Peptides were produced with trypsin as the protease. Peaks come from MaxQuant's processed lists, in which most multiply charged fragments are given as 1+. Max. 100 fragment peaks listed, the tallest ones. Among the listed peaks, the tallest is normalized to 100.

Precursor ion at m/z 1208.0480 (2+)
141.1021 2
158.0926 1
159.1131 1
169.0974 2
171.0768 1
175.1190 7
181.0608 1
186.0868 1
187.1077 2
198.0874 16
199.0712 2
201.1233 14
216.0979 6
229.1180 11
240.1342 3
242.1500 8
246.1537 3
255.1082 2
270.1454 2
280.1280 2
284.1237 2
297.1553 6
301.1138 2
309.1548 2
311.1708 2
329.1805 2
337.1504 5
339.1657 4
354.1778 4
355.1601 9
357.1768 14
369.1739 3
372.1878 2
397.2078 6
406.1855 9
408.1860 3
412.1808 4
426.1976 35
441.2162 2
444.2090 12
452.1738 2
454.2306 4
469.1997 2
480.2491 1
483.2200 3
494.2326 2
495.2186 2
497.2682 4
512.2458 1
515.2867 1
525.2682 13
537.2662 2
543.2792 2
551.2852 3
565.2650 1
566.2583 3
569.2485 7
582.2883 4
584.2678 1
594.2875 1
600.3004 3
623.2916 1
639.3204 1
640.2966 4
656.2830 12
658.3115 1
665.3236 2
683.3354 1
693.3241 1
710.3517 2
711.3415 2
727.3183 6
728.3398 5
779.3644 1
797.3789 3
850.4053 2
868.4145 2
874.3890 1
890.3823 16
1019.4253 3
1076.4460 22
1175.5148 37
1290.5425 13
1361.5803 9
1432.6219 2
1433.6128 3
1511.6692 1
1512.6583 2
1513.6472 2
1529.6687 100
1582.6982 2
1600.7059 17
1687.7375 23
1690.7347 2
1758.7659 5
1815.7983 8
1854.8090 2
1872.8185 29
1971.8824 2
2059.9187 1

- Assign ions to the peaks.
  175.1190 y1 +R | 246.1537 y2 +A | 406.1855 y3 +C(+57.02) | 569.2485 y4 +Y | 656.2830 y5 +S | 727.3183 y6 +A | 890.3823 y7 +Y | 1019.4253 y8 +E | 1076.4460 y9 +G | 1175.5148 y10 +V | 1290.5425 y11 +D | 1361.5803 y12 +A | 1432.6219 y13 +A | 1529.6687 y14 +P | 1600.7059 y15 +A | 1687.7375 y16 +S | 1758.7659 y17 +A | 1815.7983 y18 +G | 1872.8185 y19 +G | 1971.8824 y20 +V | 229.1180 b2 +DL | 357.1768 b3 +Q | 444.2090 b4 +S | 543.2792 b5 +V | 600.3004 b6 +G | 158.0926 y1-NH3 | 1511.6692 y14-H2O | 1582.6982 y15-H2O | 1854.8090 y19-H2O | 339.1657 b3-H2O | 426.1976 b4-H2O | 525.2682 b5-H2O | 582.2883 b6-H2O | 640.2966 b7-NH3 | 710.3517 b8-H2O | 797.3789 b9-H2O | 868.4145 b10-H2O | 201.1233 a2 | 329.1805 a3 | 141.1021 int. AP-CO | 159.1131 int. SV-CO | 169.0974 int. AP | 186.0868 int. GGA | 187.1077 int. SV | 198.0874 int. QS-H2O | 216.0979 int. QS | 240.1342 int. APA | 242.1500 int. LQ | 311.1708 int. APAA | 355.1601 int. PAAD | 372.1878 int. QSVG | 454.2306 int. PAADV

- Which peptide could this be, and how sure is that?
  DLQSVGGASAPAADVGEYASYC(+57.02)AR (confidence 0.99)